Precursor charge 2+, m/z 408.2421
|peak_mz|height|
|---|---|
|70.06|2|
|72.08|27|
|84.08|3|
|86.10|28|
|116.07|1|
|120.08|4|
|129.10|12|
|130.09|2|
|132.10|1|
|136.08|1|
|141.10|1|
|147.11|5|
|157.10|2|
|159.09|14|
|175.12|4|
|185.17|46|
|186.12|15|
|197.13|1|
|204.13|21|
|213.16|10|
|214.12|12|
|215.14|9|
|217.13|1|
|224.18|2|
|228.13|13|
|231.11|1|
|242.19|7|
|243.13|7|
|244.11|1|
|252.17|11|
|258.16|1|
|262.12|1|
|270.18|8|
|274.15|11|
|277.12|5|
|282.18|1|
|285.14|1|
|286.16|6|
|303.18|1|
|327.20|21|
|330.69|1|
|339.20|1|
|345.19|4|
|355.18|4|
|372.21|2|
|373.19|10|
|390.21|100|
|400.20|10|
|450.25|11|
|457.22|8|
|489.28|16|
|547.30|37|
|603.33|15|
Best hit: VLNVWGK
Reliability: 98%
Modified residues: none | Chemical formula: C39H62N10O9 | Calculated mass: 814.4701 Da | Precursor mass error: -0.6 ppm | Explained intensity: 73% | Backbone bonds with an ion: 5 of 6 | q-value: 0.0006 | Measured neutral mass: 814.470 Da | Peptide ends: one end was not made by the enzyme | Order taken from the database: V1-L2
What each peak is:
390.21 y3
185.17 a2
86.10 imm. L/I
72.08 imm. V
204.13 y2
327.20 b3
489.28 y4
186.12 y2-H2O
603.33 y5
159.09 imm. W
228.13 int(LN)
214.12 int(NV)
129.10 y1-H2O
213.16 b2
400.20 int(NVW)
373.19 y3-NH3
457.22 int(NVWG)
286.16 int(VW)
147.11 y1
84.08 imm. K-NH3
130.09 y1-NH3
244.11 int(WG)
258.16 int(VW-CO)

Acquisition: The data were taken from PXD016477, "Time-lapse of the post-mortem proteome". In terms of species, the sample is from Mus musculus. Cleavage enzyme: trypsin. Measured on Q Exactive.